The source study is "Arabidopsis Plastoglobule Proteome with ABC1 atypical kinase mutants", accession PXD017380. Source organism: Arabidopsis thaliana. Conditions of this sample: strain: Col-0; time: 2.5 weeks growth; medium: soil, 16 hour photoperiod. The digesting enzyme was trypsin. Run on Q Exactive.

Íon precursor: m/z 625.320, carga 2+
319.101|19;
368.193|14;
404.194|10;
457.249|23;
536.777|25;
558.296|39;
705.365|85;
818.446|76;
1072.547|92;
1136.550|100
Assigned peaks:
mz,ion
368.193,b5-CH4SO
457.249,y3
558.296,y4
705.365,y5
818.446,y6
1072.547,y10-CH4SO
1136.550,y10
Likeliest peptide: LGGGM[Oxidation]IFTFYK
ID confidence: secure
Molecular formula: C60H88N12O15S
Monoisotopic mass: 1248.6213 Da
Intensity explained: 89%
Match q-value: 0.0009
Specificity: one end was not made by the enzyme